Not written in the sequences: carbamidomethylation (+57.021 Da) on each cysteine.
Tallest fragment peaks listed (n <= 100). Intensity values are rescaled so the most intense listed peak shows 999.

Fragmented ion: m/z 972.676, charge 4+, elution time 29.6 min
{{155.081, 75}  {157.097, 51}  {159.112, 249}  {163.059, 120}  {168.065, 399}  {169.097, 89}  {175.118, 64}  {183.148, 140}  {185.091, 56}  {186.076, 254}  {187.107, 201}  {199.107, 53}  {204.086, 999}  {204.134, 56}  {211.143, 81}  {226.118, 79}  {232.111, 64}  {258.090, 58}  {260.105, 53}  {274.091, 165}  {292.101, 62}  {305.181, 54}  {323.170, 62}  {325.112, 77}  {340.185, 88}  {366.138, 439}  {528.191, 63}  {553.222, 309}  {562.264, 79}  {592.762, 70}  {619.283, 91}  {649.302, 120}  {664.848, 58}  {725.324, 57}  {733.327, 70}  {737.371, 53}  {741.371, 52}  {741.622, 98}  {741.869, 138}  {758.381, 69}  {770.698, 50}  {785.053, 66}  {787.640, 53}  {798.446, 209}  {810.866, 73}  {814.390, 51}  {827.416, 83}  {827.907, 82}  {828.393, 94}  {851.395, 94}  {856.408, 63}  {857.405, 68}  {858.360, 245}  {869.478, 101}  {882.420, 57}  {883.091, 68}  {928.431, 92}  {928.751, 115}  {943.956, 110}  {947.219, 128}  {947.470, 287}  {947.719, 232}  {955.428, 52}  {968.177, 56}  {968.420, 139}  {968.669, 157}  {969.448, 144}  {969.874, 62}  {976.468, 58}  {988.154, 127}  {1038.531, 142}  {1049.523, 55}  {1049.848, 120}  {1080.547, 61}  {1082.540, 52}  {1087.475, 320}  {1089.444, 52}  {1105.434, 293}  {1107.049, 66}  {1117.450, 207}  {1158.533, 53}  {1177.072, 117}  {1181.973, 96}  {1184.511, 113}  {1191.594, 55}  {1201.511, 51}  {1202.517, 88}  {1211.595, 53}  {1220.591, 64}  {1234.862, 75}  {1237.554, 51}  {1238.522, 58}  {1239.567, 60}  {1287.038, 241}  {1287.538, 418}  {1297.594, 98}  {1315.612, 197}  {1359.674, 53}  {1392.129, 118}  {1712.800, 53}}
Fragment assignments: y24++ iso1 at 1287.538 | y10++ at 553.222 | y10 at 1105.434 | a2 at 159.112 | y24+++ at 858.360 | y24++ at 1287.038 | y21++ at 1117.450 | b2 at 187.107 | b12 at 1315.612 | p-NH3++++ iso1 at 968.669 | p-NH3++++ at 968.420 | b12-H2O++ at 649.302 | b26++ at 1392.129 | b11-H2O at 1184.511 | b12-H2O at 1297.594 | y22++ at 1181.973 | b26+++ at 928.431 | y6 at 619.283 | b2-H2O at 169.097 | int. PLE at 340.185 | b11 at 1202.517 | b15++ at 827.907 | y5 at 562.264 | b11-H2O++ at 592.762 | y7 at 733.327 | b16++ at 856.408 | y23++ at 1238.522 | p-H2O++++ at 968.177 | y2 at 204.134 | y3 at 305.181 | y33+++ at 1201.511
Matches:
  SVVCMTNHVSSLPLEGCGNN(deam)RPAEATPCDNGPCTGK (possible, 45%)
  SVVCMTNHVSSLPLEGCGN(deam)NRPAEATPCDNGPCTGK (unlikely, 35%)
Same sequence; the site is what is uncertain.
Precursor neutral mass: 3886.675 Da

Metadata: Protease for the digest: trypsin. The data were collected using HCD fragmentation.